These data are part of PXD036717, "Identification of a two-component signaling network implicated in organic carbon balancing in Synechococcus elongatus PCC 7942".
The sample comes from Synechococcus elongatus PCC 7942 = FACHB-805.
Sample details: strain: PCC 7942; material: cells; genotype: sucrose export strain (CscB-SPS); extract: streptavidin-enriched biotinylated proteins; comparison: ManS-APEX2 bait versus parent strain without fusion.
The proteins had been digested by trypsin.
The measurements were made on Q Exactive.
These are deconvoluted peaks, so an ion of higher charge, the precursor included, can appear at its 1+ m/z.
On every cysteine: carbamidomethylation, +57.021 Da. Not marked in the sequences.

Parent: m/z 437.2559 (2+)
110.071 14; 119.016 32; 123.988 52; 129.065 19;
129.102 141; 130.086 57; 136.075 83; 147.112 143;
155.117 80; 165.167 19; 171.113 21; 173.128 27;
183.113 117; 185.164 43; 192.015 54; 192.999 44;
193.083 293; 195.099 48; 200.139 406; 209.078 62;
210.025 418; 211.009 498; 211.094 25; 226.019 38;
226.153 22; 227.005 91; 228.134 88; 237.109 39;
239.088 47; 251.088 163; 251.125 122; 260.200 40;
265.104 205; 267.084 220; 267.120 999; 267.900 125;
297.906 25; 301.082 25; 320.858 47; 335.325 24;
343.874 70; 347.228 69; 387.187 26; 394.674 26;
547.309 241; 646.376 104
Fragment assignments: {"y1-H2O+": 129.102, "y1-NH3+": 130.086, "y1+": 147.112, "a2+": 200.139, "b2+": 228.134, "y2+": 260.200, "y3+": 347.228, "internal VAES": 387.187, "y5+": 547.309, "y6+": 646.376}
Candidate: NLVAESIK
Chance of being right: 0.95
Modifications: none; Theoretical neutral mass: 872.4967 Da; Mass error: +0.6 ppm; Intensity explained: 24%; Bonds covered: 5 of 7; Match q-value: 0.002; Source protein: 3-oxoacyl-(Acyl-carrier protein) reductase (dhg2, Q8KPV3); Location: 83-90; Protein's organism: Synechococcus elongatus; Order taken from the database: N1-L2, A4-E5